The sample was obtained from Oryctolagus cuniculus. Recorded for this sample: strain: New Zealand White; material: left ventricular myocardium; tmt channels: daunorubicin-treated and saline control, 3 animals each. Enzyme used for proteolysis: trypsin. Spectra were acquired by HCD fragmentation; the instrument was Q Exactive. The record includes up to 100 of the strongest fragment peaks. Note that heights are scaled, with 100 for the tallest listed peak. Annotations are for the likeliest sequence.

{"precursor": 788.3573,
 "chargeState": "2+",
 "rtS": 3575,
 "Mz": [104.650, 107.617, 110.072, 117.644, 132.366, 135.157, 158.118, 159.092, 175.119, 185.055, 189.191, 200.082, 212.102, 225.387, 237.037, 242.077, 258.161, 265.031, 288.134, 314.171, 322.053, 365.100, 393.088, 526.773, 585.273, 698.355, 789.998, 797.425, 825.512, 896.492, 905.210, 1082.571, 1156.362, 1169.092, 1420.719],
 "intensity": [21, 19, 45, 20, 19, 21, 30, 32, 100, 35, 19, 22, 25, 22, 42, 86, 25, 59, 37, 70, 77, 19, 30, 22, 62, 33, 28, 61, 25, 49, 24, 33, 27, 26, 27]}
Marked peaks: 110.072 [imm(H)], 159.092 [imm(W)], 175.119 [y1], 237.037 [a2], 265.031 [b2], 288.134 [int(TW)], 322.053 [b3], 393.088 [b4], 585.273 [y5], 698.355 [y6], 797.425 [y7], 896.492 [y8], 1082.571 [y9]
Sequences that fit:
1. DC[Methylthio]GATWVVLGHSER (prob. 99%)
Chemical formula: C66H102N20O21S2; Calculated mass: 1574.6970 Da; Mass error: +1.9 ppm; Matched intensity: 51%; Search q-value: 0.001; Protein match: Triosephosphate isomerase (TPI1, P00939); Protein's organism: Oryctolagus cuniculus; Neutral mass: 1574.700 Da; Residues the ladder does not order: D1-C2, G10-E13